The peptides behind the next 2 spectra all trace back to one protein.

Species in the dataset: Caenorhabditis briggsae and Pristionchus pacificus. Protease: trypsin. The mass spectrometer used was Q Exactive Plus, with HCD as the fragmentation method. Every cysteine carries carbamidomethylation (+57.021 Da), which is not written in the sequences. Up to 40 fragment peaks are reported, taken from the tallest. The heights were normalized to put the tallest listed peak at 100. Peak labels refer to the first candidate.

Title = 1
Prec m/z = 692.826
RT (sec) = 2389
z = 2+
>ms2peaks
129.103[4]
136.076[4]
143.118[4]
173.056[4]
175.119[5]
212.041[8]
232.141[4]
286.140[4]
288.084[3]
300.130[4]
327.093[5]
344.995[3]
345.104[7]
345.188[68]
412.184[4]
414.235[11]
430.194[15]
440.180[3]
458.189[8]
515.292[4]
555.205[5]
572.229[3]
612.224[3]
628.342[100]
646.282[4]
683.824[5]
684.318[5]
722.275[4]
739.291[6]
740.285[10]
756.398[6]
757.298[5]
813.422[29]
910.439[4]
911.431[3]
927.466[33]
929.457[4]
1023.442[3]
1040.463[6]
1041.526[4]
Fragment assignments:
mz,ion
175.119,y1
232.141,y2
345.188,y3
515.292,y5
628.342,y6
756.398,y7
813.422,y8
927.466,y9
173.056,b2
288.084,b3
345.104,b4
458.189,b5
572.229,b6
1040.463,b11
910.439,y9-NH3
327.093,b4-H2O
440.180,b5-H2O
555.205,b6-NH3
612.224,b7-NH3
739.291,b8-H2O
740.285,b8-NH3
1023.442,b11-NH3
430.194,a5
683.824,precursor-H2O 2+
684.318,precursor-NH3 2+
286.140,internal-DGL
300.130,internal-NGQ
Sequence: GDDGLNGQP(+15.99)GLP(+15.99)GR, probable, 90%

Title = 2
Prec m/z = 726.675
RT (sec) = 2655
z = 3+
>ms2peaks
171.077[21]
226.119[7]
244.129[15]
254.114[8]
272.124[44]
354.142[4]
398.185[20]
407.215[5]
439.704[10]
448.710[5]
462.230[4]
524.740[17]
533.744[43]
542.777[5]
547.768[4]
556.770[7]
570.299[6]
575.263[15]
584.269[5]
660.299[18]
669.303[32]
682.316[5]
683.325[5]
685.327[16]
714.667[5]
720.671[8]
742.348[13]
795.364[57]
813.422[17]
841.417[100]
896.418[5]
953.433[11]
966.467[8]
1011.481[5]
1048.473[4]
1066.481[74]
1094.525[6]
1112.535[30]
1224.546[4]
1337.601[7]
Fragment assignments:
mz,ion
462.230,y4
682.316,y6
795.364,y7
398.185,y7 2+
896.418,y8
448.710,y8 2+
953.433,y9
1066.481,y10
533.744,y10 2+
584.269,y11 2+
1224.546,y12
1337.601,y13
669.303,y13 2+
570.299,b6
685.327,b7
742.348,b8
841.417,b9
1011.481,b11
1112.535,b12
556.770,b12 2+
439.704,y8-H2O 2+
1048.473,y10-H2O
524.740,y10-H2O 2+
575.263,y11-H2O 2+
660.299,y13-H2O 2+
1094.525,b12-H2O
547.768,b12-H2O 2+
683.325,b15-H2O 2+
813.422,a9
720.671,precursor-H2O 3+
171.077,internal-P(+15.99)G
272.124,internal-DGV
Sequence: AGLRGDDGVP(+15.99)GTP(+15.99)GTP(+15.99)GYTGER, probable, 90%

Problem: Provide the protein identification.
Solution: Emb-9 (WBGene00092082, A0A2A6BQ56, Pristionchus pacificus).